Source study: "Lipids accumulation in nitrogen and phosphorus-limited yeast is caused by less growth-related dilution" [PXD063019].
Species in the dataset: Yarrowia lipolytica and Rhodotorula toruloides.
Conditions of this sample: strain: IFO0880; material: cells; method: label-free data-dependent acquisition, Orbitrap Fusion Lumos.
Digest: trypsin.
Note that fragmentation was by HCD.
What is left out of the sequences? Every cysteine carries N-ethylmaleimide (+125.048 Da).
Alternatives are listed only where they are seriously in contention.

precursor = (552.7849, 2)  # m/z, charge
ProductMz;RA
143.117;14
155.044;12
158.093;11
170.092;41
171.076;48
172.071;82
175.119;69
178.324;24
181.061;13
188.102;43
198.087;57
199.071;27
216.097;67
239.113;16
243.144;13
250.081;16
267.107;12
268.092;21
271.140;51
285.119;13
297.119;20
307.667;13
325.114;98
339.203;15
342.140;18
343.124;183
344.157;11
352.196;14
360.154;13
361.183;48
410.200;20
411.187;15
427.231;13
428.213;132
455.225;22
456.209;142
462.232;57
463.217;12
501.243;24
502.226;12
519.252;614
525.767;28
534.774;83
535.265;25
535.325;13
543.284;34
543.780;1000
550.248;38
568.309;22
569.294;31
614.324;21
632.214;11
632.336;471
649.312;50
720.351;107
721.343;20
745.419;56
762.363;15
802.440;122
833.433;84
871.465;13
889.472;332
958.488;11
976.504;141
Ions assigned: 175.119 y_1 +R; 361.183 y_3 +GE; 462.232 y_4 +T; 519.252 y_5 +G; 632.336 y_6 +L; 745.419 y_7 +L; 802.440 y_8 +G; 889.472 y_9 +S; 976.504 y_10 +S; 216.097 b_2 +QS; 360.154 b_4 +SG; 158.093 y_1-NH3; 344.157 y_3-NH3; 501.243 y_5-H2O; 502.226 y_5-NH3; 614.324 y_6-H2O; 307.667 y_6-H2O++; 871.465 y_9-H2O; 958.488 y_10-H2O; 198.087 b_2-H2O; 199.071 b_2-NH3; 285.119 b_3-H2O; 342.140 b_4-H2O; 343.124 b_4-NH3; 455.225 b_5-H2O; 456.209 b_5-NH3; 568.309 b_6-H2O; 569.294 b_6-NH3; 188.102 a_2; 543.780 precursor-H2O++
Matches:
1. QSSGLLGTGER, 99%
Modifications: none; Molecular formula: C44H77N15O18; Bond coverage: 9 of 10; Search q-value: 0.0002; Precursor neutral mass: 1103.555 Da; Order not fixed by the main ion series: G9-E10